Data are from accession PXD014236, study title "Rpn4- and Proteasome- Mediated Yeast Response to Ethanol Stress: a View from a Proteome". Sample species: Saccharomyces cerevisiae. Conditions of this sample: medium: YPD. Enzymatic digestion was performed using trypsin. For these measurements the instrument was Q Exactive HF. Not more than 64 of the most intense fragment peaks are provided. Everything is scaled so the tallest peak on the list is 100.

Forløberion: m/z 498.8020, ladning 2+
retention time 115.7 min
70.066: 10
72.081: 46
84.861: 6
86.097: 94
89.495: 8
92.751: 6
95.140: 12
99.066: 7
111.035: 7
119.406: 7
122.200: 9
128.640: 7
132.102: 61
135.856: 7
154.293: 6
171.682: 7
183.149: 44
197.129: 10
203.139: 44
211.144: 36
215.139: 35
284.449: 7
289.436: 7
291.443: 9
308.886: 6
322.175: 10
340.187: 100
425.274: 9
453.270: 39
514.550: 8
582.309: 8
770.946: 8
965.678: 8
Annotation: 132.10: y1, 203.14: y2, 340.19: b3, 453.27: b4, 582.31: b5, 322.18: b3-H2O, 215.14: a2, 425.27: a4, 183.15: int LP-CO, 211.14: int LP, 70.07: imm(P), 72.08: imm(V), 86.10: imm(L/I)
Best candidate: ELPIEIVAL (confidence 95%)
Modifications: none | Molecular formula: C47H81N9O14 | Precursor error: -0.9 ppm | Explained intensity: 78% | Protein: Hexokinase-1 (HXK1, P04806) | Protein positions: 200-208 | Order not fixed by the main ion series: E1-P3, I6-V7